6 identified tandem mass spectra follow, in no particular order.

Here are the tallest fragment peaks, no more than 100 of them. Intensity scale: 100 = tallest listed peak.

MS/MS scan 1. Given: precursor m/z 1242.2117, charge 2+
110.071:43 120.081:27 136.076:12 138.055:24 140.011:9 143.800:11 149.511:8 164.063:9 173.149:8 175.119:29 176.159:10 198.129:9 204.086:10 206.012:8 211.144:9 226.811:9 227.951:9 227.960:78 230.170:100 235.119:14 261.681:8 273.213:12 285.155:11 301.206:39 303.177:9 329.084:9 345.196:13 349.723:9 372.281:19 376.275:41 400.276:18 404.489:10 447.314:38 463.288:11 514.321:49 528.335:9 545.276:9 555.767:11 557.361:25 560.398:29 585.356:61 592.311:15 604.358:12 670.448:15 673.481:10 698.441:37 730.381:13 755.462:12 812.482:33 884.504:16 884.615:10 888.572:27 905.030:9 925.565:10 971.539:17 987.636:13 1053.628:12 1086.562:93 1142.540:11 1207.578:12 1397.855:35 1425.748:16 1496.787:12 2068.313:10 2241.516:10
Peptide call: (tmt)-AVNAIGESDPLEAVNTIIAK(tmt)
Match confidence: 0.99
Not ruled out: none close
Mass error: +1.6 ppm
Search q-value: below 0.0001
Organism: Drosophila melanogaster
Ions assigned:
211.144: PL internal
230.170: whole tag
273.213: a1
285.155: VNA internal
301.206: b1
372.281: a2
376.275: y1
400.276: b2
447.314: y2
514.321: b3
557.361: a4
560.398: y3
585.356: b4
670.448: a5
673.481: y4
698.441: b5
755.462: b6
884.504: b7
888.572: y6
971.539: b8
987.636: y7
1086.562: b9
1397.855: y11
1425.748: b12
1496.787: b13

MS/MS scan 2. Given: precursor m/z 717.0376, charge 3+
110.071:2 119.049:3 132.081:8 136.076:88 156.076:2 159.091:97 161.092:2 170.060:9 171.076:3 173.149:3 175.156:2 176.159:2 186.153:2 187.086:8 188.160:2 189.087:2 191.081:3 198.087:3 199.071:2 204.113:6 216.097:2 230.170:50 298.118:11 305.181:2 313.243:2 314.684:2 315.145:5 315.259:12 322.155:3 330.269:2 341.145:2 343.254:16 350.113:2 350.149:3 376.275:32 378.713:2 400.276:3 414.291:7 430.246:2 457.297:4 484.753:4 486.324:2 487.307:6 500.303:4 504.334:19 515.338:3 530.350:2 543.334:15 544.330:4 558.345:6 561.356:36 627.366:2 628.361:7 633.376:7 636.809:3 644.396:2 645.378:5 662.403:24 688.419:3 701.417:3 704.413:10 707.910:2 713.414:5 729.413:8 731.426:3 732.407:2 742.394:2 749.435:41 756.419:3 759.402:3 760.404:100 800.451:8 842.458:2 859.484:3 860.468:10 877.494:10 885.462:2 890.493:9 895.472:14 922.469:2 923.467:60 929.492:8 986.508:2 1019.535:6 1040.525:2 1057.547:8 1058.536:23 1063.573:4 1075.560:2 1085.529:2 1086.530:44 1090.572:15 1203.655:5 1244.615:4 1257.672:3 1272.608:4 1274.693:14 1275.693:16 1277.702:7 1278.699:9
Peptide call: (tmt)-LGGTSDYYWQSTGQK(tmt)
Match confidence: 0.99
Not ruled out: none close
Mass error: +0.8 ppm
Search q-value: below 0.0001
Ions assigned:
136.076: Imm-Y
159.091: Imm-W
161.092: TS-CO internal
171.076: TS-H2O internal
189.087: TS internal
198.087: QS-H2O internal
216.097: QS internal
230.170: whole tag
315.145: WQ internal
315.259: a1
322.155: YW-CO internal
343.254: b1
350.149: YW internal
376.275: y1
400.276: b2
430.246: y6-H2O 2+
457.297: b3
486.324: y2-H2O
487.307: y2-NH3
504.334: y2
530.350: a4
544.330: y3-NH3
558.345: b4
561.356: y3
627.366: b5-H2O
644.396: y4-H2O
645.378: b5
662.403: y4
731.426: y5-H2O
732.407: y5-NH3
742.394: b6-H2O
749.435: y5
760.404: b6
859.484: y6-H2O
860.468: y6-NH3
877.494: y6
895.472: a7
923.467: b7
1058.536: a8
1063.573: y7
1086.530: b8
1244.615: a9
1272.608: b9

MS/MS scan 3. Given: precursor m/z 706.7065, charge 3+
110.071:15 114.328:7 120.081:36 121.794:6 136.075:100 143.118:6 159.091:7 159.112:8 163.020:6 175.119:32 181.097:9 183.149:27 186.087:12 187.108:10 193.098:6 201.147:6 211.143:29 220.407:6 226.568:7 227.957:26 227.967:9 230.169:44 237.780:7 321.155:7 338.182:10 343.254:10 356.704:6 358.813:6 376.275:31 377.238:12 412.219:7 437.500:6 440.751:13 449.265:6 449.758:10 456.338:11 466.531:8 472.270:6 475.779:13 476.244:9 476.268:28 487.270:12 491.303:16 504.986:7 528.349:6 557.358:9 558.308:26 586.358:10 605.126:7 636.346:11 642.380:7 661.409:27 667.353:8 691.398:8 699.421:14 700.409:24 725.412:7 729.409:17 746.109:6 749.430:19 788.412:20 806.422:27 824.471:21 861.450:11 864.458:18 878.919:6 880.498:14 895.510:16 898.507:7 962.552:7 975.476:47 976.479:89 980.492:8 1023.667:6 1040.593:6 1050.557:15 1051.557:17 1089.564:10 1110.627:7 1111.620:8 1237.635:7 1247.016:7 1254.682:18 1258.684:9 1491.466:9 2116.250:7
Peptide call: (tmt)-QEAFTYVSVDLGQIYR
Match confidence: 0.99
Not ruled out: none close
Mass error: -0.9 ppm
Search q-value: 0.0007
Organism: Drosophila melanogaster
Ions assigned:
120.081: Imm-F
136.075: Imm-Y
175.119: y1
230.169: whole tag
321.155: y2-NH3
338.182: y2
487.270: b2
558.308: b3
636.346: y5
749.430: y6
788.412: b5-H2O
806.422: b5
864.458: y7
1050.557: y9
1051.557: y9 iso1
1237.635: b9-NH3

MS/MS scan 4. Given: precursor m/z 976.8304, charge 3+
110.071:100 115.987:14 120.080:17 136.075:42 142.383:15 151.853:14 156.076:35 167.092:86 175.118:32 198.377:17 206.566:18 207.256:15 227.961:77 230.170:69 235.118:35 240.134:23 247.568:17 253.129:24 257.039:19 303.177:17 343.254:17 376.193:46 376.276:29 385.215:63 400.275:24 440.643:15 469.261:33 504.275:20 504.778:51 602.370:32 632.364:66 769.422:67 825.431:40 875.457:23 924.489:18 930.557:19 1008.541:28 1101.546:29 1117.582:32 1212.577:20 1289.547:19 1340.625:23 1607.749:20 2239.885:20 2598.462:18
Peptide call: (tmt)-VAMTHPAAVTTC(cam)NLDLEGLITDSNR
Match confidence: 0.90
Not ruled out: none close
Mass error: +0.3 ppm
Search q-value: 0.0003
Ions assigned:
110.071: Imm-H
175.118: y1
230.170: whole tag
240.134: PAA internal
376.193: y3
385.215: b5 2+
400.275: b2
469.261: b7 2+
504.778: b8 2+
632.364: b4
769.422: b5
875.457: y8
1008.541: b8
1117.582: y10

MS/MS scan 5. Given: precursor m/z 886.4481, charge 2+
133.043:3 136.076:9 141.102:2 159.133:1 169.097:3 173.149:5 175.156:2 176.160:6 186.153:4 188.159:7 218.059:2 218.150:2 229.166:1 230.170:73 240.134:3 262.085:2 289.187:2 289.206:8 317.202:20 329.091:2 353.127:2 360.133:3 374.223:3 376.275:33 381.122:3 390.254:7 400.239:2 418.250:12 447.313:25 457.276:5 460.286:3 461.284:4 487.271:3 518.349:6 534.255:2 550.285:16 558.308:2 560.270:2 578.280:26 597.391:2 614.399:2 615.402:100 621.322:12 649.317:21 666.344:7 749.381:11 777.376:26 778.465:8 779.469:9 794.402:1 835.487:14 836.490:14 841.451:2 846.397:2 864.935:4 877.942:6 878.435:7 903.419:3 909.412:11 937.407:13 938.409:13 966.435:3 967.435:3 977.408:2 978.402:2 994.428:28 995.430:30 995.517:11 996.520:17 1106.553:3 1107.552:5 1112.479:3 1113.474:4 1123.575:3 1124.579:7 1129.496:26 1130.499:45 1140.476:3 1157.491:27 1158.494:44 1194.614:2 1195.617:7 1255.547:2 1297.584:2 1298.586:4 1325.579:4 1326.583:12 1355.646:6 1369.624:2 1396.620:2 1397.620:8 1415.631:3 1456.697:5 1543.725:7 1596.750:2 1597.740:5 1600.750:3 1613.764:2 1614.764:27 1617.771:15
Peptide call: (tmt)-STC(cam)AQC(cam)GYPAAK(tmt)
Match confidence: 0.99
Not ruled out: none close
Mass error: +1.0 ppm
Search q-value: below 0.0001
Organism: Drosophila melanogaster
Ions assigned:
133.043: Imm-C(cam)
136.076: Imm-Y
141.102: PA-CO internal
169.097: PA internal
218.059: C(cam)G internal
230.170: whole tag
240.134: PAA internal
262.085: TC(cam) internal
289.206: a1
317.202: b1
360.133: C(cam)AQ internal
376.275: y1
381.122: C(cam)GY internal
390.254: a2
400.239: b2-H2O
418.250: b2
447.313: y2
518.349: y3
550.285: a3
560.270: b3-H2O
578.280: b3
597.391: y4-H2O
615.402: y4
621.322: a4
649.317: b4
749.381: a5
777.376: b5
778.465: y5
835.487: y6
836.490: y6 iso1
909.412: a6
937.407: b6
938.409: b6 iso1
966.435: a7
967.435: a7 iso1
977.408: b7-NH3
978.402: b7-NH3 iso1
994.428: b7
995.430: b7 iso1
995.517: y7
1106.553: y8-NH3
1123.575: y8
1129.496: a8
1157.491: b8
1194.614: y9
1297.584: a10
1325.579: b10
1396.620: b11

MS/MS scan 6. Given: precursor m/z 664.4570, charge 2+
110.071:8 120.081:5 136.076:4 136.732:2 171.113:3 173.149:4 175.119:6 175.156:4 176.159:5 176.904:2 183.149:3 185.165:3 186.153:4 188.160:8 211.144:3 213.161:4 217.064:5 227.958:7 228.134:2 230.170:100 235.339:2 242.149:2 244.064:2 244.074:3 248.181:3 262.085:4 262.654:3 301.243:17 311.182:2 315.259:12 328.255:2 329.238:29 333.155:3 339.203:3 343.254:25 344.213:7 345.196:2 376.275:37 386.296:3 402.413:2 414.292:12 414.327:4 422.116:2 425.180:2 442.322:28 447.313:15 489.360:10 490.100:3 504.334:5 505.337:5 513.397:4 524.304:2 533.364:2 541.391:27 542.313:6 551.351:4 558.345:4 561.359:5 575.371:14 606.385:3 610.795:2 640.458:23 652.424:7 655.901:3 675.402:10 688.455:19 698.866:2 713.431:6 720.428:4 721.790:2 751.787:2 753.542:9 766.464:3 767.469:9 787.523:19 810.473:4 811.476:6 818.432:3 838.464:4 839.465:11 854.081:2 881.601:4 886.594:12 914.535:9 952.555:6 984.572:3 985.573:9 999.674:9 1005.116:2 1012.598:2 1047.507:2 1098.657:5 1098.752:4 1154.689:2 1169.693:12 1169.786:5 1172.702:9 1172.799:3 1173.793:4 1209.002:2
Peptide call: (tmt)-VLVVLQAK(tmt)
Match confidence: 0.99
Not ruled out: none close
Mass error: -0.8 ppm
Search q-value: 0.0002
Organism: Drosophila melanogaster
Ions assigned:
230.170: whole tag
301.243: a1
329.238: b1
376.275: y1
414.327: a2
442.322: b2
447.313: y2
513.397: a3
541.391: b3
558.345: y3-NH3
575.371: y3
640.458: b4
688.455: y4
753.542: b5
787.523: y5
881.601: b6
886.594: y6
999.674: y7

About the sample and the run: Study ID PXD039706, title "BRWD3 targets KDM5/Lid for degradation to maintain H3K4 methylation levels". Sample origin: Drosophila melanogaster. Conditions of this sample: material: embryos; time: 18-24 h after egg laying; extract: anti-HA immunoprecipitation; mixed conditions: BRWD3-HA IP and Oregon-R control IP, 3 replicates each. Protein cleavage by trypsin. Data were collected with HCD fragmentation on Orbitrap Fusion.